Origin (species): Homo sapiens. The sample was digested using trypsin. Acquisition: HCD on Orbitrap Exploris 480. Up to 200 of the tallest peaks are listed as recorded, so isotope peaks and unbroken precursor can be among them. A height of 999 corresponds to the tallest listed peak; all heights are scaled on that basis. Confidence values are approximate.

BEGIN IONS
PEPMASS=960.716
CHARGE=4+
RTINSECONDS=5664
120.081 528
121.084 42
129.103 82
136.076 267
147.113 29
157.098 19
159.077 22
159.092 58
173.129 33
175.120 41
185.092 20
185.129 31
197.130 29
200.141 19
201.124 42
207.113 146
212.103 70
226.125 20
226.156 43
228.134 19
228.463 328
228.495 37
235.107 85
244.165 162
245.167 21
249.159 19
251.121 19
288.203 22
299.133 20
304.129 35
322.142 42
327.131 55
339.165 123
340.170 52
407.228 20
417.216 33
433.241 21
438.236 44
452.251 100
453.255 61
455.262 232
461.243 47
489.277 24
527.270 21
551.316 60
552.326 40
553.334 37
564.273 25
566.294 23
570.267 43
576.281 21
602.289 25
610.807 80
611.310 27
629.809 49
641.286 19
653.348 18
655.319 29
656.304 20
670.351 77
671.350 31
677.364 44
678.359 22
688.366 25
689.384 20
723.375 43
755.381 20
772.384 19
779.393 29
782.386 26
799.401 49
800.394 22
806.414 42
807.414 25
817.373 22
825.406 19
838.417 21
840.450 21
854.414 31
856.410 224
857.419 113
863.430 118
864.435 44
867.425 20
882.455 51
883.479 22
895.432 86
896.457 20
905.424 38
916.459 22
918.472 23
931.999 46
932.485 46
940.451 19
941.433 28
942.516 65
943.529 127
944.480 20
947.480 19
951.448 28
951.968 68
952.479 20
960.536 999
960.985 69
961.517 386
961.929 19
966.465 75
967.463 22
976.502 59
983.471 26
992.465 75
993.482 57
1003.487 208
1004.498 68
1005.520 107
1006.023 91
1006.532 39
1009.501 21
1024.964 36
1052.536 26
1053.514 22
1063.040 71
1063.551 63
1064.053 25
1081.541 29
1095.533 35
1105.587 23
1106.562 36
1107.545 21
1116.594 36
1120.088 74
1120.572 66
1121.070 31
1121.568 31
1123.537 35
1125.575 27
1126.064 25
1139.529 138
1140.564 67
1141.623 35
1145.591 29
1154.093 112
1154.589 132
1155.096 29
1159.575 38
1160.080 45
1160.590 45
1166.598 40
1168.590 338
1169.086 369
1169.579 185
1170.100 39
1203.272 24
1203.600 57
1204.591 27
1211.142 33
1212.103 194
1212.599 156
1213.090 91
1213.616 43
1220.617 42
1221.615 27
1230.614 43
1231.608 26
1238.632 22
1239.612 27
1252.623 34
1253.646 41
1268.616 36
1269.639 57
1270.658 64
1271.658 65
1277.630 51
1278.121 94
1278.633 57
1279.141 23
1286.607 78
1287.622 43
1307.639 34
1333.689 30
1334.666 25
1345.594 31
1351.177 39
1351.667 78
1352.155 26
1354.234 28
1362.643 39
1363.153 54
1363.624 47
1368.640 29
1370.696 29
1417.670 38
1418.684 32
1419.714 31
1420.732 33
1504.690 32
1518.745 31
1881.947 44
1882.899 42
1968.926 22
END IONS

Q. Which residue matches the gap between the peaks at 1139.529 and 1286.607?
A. A gap of 147.078 fits phenylalanine (F), residue mass 147.068.

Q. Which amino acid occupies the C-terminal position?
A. That is lysine (K).

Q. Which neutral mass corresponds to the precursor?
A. A neutral mass of 3838.835 Da follows from (m/z − 1.00728) × 4.

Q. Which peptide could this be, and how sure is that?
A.
  YASIEKNGEFFMSPNDFVTRYLNIFGESQPNPK, firm

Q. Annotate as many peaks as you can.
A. 120.081 immonium F, 121.084 immonium F isotope, 129.103 y1-H2O+, 136.076 immonium Y, 147.113 y1+, 157.098 int SP-CO, 159.077 int AS, 173.129 int SI-CO, 185.092 int SP, 201.124 int SI, 207.113 a2+, 212.103 int PN, 226.156 y2-H2O+, 228.134 y4++, 235.107 b2+, 244.165 y2+, 245.167 y2+ isotope, 299.133 int SPN, 304.129 b3-H2O+, 322.142 b3+, 327.131 int PND, 417.216 b4-H2O+, 438.236 y4-NH3+, 455.262 y4+, 564.273 b5+, 566.294 y5-NH3+, 570.267 b10++, 670.351 y6+, 671.350 y6+ isotope, 779.393 y20+++, 799.401 y7+, 806.414 b7+, 807.414 b7+ isotope, 838.417 y8-H2O+, 856.410 y8+, 857.419 y8+ isotope, 863.430 b8+, 864.435 b8+ isotope, 882.455 y15++, 931.999 y16++, 992.465 b9+, 1003.487 y9+, 1004.498 y9+ isotope, 1005.520 y17++, 1006.023 y17++ isotope, 1006.532 y17++ 2nd isotope, 1063.040 y18++, 1139.529 b10+, 1159.575 y20-H2O++, 1160.080 y20-H2O++ isotope, 1160.590 y20-H2O++ 2nd isotope, 1168.590 y20++, 1169.086 y20++ isotope, 1169.579 y20++ 2nd isotope, 1203.600 y21-NH3++, 1212.103 y21++, 1212.599 y21++ isotope, 1213.090 y21++ 2nd isotope, 1230.614 y11+, 1231.608 y11+ isotope, 1268.616 b11-H2O+, 1277.630 y22++, 1278.121 y22++ isotope, 1278.633 y22++ 2nd isotope, 1279.141 y22++ 3rd isotope, 1286.607 b11+, 1351.177 y23++, 1351.667 y23++ isotope, 1362.643 b23++, 1363.153 b23++ isotope, 1417.670 b12+, 1418.684 b12+ isotope, 1504.690 b13+

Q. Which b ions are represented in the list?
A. b2, b3, b5, b7, b8, b9, b10, b11, b12, b13 and b23.

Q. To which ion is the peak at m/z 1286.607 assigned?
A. The peak at m/z 1286.607 is the ion b11+, which here means the first 11 residues (YASIEKNGEFF), charge 1+.

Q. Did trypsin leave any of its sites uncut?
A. Cleavage did not occur after K6 and R20; the total is 2.

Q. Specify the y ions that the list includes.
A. y1, y2, y4, y6, y7, y8, y9, y11, y15, y16, y17, y18, y20, y21, y22 and y23.